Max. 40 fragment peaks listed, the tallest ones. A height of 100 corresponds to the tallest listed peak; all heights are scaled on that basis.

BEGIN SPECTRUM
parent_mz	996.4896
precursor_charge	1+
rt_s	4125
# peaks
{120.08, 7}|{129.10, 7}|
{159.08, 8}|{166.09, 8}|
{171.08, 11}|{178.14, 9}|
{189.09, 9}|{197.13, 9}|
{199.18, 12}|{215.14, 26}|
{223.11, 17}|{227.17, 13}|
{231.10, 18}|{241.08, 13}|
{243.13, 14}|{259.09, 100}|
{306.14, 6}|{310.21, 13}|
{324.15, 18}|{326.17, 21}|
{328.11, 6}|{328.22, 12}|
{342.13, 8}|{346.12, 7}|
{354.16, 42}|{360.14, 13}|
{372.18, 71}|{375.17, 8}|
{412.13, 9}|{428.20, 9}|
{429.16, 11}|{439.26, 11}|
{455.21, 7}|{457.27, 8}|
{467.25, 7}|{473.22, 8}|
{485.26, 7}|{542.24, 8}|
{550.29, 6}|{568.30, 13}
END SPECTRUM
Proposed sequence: EELLTSTGF
Probability correct: 99%
Chemical formula: C44H69N9O17
Calculated mass: 995.4811 Da
Precursor mass error: +1.2 ppm
Cleavages seen: 6 of 8
Source protein: Elongator complex protein 2 (ELP2, Q6IA86)
Location: 522-530
Species: Homo sapiens
Neutral mass: 995.482 Da
Peaks accounted for: 166.09 -> y1 | 223.11 -> y2 | 324.15 -> y3 | 259.09 -> b2 | 372.18 -> b3 | 485.26 -> b4 | 306.14 -> y3-H2O | 467.25 -> b4-H2O | 568.30 -> b5-H2O | 231.10 -> a2 | 457.27 -> a4 | 159.08 -> int TG | 171.08 -> int TS-H2O | 189.09 -> int TS | 197.13 -> int LT-H2O | 199.18 -> int LL-CO | 215.14 -> int LT | 227.17 -> int LL | 243.13 -> int EL | 310.21 -> int LLT-H2O | 328.22 -> int LLT | 120.08 -> imm. F

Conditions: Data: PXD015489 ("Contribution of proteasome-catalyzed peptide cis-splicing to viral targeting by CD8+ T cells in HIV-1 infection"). Organism of origin: Homo sapiens. Enzyme field: none; sample not digested. The peptides were measured on Orbitrap Fusion Lumos.